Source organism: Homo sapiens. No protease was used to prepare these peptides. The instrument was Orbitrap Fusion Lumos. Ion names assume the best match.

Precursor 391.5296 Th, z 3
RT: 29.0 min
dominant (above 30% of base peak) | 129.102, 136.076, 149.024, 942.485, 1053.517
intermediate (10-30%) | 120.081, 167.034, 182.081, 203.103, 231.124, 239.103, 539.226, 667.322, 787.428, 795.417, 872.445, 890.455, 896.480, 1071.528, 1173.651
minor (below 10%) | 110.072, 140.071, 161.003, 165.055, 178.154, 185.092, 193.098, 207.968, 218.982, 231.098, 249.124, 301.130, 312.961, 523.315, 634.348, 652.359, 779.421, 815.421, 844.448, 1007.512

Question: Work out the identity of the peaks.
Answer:
y_1 +Y 182.08
y_2 +G 239.10
y_4 +HY 539.23
y_5 +K 667.32
y_6 +K 795.42
y_7 +F 942.49
y_8 +E 1071.53
b_2 +TE 231.10
y_8-H2O 1053.52
a_2 203.10
int(HY) 301.13
immonium H 110.07
immonium F 120.08
immonium Y 136.08

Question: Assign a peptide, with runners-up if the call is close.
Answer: TEFKKHYGY
Conf.: 0.99
Next best: none

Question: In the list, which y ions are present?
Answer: y1, y2, y4, y5, y6, y7 and y8.

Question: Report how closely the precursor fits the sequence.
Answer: The m/z calculates to 391.5293, so the error is +0.6 ppm.